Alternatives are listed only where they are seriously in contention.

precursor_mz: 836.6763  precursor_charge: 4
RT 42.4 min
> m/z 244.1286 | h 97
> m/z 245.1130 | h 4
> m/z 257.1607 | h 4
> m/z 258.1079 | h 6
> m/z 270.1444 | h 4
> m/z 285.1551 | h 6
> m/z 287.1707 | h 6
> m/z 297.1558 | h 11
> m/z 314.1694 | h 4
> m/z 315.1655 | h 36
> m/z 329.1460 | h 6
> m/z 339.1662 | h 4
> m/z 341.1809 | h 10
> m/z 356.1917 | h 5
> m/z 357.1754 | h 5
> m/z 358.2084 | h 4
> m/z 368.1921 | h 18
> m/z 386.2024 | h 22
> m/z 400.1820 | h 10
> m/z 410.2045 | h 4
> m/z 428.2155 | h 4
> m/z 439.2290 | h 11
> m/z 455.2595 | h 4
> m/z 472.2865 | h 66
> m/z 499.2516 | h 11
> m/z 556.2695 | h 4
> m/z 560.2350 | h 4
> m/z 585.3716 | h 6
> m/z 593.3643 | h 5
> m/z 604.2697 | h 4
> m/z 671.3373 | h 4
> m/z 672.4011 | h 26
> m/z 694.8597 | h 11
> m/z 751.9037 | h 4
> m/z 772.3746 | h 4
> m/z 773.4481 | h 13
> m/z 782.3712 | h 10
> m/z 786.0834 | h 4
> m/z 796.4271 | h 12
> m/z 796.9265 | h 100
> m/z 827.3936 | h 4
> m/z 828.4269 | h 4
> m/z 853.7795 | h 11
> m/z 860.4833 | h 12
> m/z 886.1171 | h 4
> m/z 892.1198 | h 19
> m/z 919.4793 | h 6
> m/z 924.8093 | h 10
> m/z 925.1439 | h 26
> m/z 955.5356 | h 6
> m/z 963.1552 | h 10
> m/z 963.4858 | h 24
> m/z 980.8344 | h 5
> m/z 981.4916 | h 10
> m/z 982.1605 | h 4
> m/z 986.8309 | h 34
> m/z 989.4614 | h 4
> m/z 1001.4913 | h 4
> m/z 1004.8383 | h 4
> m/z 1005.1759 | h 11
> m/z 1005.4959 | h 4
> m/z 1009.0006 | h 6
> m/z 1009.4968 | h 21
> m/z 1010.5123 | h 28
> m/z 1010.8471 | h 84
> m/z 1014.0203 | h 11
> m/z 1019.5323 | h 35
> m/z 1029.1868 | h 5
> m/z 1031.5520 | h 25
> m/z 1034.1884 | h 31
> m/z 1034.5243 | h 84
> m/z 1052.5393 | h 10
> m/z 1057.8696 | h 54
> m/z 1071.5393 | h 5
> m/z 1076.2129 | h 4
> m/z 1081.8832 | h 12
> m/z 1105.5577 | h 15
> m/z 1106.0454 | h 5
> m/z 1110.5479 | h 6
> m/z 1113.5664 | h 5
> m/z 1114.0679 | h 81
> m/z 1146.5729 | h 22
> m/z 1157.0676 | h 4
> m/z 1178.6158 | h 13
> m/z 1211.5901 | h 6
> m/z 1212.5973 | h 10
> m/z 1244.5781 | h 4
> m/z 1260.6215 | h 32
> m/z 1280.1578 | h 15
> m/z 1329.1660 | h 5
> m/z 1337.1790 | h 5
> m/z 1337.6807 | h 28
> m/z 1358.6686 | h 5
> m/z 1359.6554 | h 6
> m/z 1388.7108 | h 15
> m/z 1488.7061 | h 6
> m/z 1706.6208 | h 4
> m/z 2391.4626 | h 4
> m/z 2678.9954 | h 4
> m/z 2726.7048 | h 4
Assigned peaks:
mz,ion
472.29,y4
585.37,y5
672.40,y6
773.45,y7
860.48,y8
1031.55,y10
1146.57,y11
1260.62,y12
1388.71,y13
694.86,y13^2+
1009.00,y19^2+
1114.07,y21^2+
1280.16,y24^2+
853.78,y24^3+
1337.18,y25^2+
924.81,y26^3+
963.16,y27^3+
986.83,y28^3+
1010.51,y29^3+
1034.19,y30^3+
1057.87,y31^3+
244.13,b3
315.17,b4
386.20,b5
671.34,b8
989.46,b11
1157.07,b23^2+
358.21,y3-17
455.26,y4-17
1105.56,y21-17^2+
297.16,b4-18
368.19,b5-18
439.23,b6-18
287.17,a4
258.11,EQ internal
285.16,AAAA internal
329.15,DVN internal
357.18,AADV internal
400.18,ADVN internal
925.14,y26^3+ M+1
963.49,y27^3+ M+1
1010.85,y29^3+ M+1
1034.52,y30^3+ M+1
Putative peptide: TAAAAADVNGFKPLSGNEQLKNN[Deamidated]GNSTSLPLSR
Assignment confidence: firm, 98%
Formula: C141H231N43O51
Monoisotopic mass: 3342.6804 Da
Matched intensity: 67%
Bonds covered: 20 of 32
Protein match: OTU domain-containing protein 4 (OTUD4, Q01804)
Location: 213-245
Neutral mass: 3342.676 Da
Order not shown by the fragments: T1-A2, G10-F11, P13-L14, S15-L20, G24-N25, P30-R33

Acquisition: The sample comes from Homo sapiens. The sample: strain: A549; material: cells; treatment: TNF-alpha; extract: FLAG-TNF receptor complex pull-down, in-gel digestion; method: SILAC labelling; fraction: 2. For digestion, trypsin was used. How were the ions fragmented? By HCD.